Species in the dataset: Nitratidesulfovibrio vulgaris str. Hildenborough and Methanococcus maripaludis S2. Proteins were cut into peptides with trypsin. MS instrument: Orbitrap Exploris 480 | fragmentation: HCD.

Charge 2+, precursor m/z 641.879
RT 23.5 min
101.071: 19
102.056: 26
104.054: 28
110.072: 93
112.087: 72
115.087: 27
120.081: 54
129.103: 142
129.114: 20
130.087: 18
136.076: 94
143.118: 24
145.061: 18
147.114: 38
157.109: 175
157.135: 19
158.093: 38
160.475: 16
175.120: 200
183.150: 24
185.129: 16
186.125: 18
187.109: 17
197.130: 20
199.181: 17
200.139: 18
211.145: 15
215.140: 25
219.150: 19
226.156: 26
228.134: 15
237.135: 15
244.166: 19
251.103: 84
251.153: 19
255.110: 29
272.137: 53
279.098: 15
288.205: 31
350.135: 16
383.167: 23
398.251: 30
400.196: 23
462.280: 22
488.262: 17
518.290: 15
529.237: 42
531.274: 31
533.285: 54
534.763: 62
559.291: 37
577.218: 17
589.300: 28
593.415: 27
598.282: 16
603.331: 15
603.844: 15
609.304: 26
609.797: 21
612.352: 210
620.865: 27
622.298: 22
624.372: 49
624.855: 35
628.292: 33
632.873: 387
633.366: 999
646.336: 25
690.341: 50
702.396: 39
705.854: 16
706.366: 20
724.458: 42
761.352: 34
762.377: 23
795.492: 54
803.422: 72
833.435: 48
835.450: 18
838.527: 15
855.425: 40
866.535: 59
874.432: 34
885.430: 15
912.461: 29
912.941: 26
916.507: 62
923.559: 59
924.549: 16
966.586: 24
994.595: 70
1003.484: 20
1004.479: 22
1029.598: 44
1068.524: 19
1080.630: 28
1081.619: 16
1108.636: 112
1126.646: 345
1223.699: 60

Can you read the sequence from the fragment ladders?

The neutral mass calculated from the precursor m/z 641.879 and charge 2+ is 1281.743 Da.

y series read C-terminus first; origin at water plus a proton (19.018):
y1 175.120: +156.102 = R
y? 488.262: +313.142 = a stretch that the mass alone does not identify
y? 690.341: +202.079 = possibly A + M, or C + V, or T + T
y? 803.422: +113.081 = L/I
y? 916.507: +113.085 = L/I
y? 1029.598: +113.091 = L/I
y? 1126.646: +97.048 = P
From the final y ion to the whole peptide (MH+): 156.10 = R

From a start of one proton (1.007), the b ions read from the N-terminal end:
b? 593.415: +592.408 = a stretch that the mass alone does not identify
b? 724.458: +131.043 = M
b? 795.492: +71.034 = A
b? 866.535: +71.043 = A
b? 923.559: +57.024 = G
b? 994.595: +71.036 = A
b? 1108.636: +114.041 = N
(MH+ - H2O) less the final b ion: 156.10 = R

The peptide that matches is RPLLLMAAGANR, with a calculated mass of 1281.734 Da. The mass differences alone cannot distinguish L from I.

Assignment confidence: secure, 99%
Labelled peaks:
prec-17^2+: 633.366
prec-18^2+: 632.873
y11: 1126.646
y1: 175.120
y1-18: 157.109
b11: 1108.636
imm. R-17: 112.087
y8: 803.422
b10: 994.595
y9: 916.507
b8: 866.535
b9: 923.559
b7: 795.492
y2-17: 272.137
y7: 690.341
y10: 1029.598
b6: 724.458
y1-17: 158.093
b7^2+: 398.251
imm. M: 104.054
b5: 593.415
internal PL-28: 183.150
y4-17: 400.196
b9^2+: 462.280
a1: 129.114
y5: 488.262
b2-17: 237.135
internal PL: 211.145